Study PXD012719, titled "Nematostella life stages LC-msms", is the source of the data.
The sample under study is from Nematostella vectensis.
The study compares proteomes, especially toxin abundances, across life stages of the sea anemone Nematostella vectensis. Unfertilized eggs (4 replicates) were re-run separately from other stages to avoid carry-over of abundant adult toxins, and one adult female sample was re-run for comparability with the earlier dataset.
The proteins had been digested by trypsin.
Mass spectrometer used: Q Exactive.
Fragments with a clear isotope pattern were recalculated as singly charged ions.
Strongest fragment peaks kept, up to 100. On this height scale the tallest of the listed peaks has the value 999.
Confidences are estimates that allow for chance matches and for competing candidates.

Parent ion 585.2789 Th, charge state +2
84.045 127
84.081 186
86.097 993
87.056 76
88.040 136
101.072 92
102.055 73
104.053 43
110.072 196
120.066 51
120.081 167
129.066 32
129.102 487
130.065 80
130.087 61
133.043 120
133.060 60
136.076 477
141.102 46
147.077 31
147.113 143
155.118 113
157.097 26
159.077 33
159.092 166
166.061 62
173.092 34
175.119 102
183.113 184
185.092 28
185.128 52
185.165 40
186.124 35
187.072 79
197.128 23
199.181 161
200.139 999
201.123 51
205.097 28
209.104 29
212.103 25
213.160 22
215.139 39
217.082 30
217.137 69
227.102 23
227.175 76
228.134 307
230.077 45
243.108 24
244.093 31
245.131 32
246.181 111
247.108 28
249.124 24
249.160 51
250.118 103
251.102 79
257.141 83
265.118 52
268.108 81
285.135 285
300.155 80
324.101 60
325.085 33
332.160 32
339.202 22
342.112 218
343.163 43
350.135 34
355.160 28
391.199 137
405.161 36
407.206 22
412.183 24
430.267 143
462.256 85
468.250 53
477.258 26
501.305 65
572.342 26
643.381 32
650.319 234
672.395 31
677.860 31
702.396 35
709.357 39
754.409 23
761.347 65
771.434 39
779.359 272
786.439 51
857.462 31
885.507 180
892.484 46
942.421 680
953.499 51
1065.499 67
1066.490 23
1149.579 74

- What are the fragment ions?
  147.113 is y1 | 246.181 is y2 | 462.256 is y4 | 650.319 is y6 | 779.359 is y7 | 942.421 is y8 | 228.134 is b2 | 391.199 is b3 | 129.102 is y1-H2O | 130.087 is y1-NH3 | 761.347 is y7-H2O | 87.056 is a1 | 200.139 is a2 | 159.077 is internal EG-CO | 187.072 is internal EG | 217.082 is internal SE | 350.135 is internal YEG | 84.045 is Imm-E-H2O | 84.081 is Imm-K-NH3 | 86.097 is Imm-L/I | 102.055 is Imm-E | 104.053 is Imm-M | 136.076 is Imm-Y

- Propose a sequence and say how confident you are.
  {"NLYEGMSEVK": "99%"}

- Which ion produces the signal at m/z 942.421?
  The annotation at m/z 942.421 is y8, which stands for the last 8 residues (YEGMSEVK), charge 1+.